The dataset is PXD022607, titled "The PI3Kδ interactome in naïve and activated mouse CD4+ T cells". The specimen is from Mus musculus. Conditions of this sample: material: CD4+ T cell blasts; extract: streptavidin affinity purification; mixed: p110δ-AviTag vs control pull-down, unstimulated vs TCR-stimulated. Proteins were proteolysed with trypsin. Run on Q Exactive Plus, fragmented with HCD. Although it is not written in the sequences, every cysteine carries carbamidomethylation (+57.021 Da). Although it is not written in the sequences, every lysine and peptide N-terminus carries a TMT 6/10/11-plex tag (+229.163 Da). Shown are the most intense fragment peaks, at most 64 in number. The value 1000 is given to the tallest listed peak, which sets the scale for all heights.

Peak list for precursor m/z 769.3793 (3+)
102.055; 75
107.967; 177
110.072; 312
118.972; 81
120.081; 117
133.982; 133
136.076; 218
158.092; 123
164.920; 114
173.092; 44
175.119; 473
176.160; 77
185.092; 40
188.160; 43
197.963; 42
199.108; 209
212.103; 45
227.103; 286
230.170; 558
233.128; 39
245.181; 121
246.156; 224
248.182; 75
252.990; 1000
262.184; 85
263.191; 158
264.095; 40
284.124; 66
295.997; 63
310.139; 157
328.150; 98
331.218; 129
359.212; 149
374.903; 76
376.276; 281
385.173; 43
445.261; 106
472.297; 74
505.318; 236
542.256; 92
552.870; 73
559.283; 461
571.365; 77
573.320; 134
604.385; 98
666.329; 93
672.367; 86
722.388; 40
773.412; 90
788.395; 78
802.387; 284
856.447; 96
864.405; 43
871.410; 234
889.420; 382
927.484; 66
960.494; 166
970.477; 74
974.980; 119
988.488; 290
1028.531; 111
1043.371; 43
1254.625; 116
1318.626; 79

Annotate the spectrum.
175.12: y1 +R | 246.16: y2 +A | 559.28: y5 +PSE | 672.37: y6 +L | 773.41: y7 +T | 1318.63: y12 | 331.22: b1 +T | 445.26: b2 +N | 573.32: b3 +Q | 802.39: b5 +ND | 889.42: b6 +S | 988.49: b7 +V | 158.09: y1-NH3 | 542.26: y5-NH3 | 856.45: y8-CH4SO | 927.48: y9-CH4SO | 1028.53: y10-CH4SO | 1254.63: y12-CH4SO | 871.41: b6-H2O | 970.48: b7-H2O | 960.49: a7 | 310.14: internal PET-H2O | 328.15: internal PET | 385.17: internal PSEA | 102.06: immonium E | 230.17: intact tag

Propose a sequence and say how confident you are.
TNQNDSVPETAM[Oxidation]TLPSEAR [probable]